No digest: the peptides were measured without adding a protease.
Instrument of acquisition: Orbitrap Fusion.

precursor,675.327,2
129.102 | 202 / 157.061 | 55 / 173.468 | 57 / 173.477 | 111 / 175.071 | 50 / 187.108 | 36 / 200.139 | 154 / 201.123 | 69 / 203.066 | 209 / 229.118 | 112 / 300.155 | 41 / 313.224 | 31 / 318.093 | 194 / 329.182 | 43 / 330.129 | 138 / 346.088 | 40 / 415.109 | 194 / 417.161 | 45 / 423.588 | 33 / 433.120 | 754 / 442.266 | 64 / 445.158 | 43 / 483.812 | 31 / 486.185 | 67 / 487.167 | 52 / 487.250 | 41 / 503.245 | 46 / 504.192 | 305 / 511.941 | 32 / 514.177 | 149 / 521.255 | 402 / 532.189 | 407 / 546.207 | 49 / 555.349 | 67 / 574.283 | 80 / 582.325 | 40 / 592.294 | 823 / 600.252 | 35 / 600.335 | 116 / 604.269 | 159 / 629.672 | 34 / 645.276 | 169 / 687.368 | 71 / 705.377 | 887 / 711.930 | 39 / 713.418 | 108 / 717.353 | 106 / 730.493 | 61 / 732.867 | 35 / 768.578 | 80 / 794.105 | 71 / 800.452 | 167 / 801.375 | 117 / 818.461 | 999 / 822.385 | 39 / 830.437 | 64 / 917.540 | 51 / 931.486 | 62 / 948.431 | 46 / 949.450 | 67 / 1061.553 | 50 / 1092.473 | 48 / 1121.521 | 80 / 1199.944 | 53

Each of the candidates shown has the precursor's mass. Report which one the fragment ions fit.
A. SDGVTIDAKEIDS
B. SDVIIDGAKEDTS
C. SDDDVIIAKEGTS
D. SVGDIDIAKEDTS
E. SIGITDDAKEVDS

SDDDVIIAKEGTS, choice C.

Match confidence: 99%
Ion assignments:
a2	175.071
int. AK	200.139
b2	203.066
int. IAK	313.224
b3	318.093
int. AKE	329.182
int. DDV	330.129
int. DDD	346.088
b4-H2O	415.109
b4	433.120
int. IAKE	442.266
int. DDDV	445.158
y5-H2O	503.245
a5	504.192
b5-H2O	514.177
y5	521.255
b5	532.189
y6-H2O	574.283
y6	592.294
b6	645.276
y7-H2O	687.368
y7	705.377
y8-H2O	800.452
y8	818.461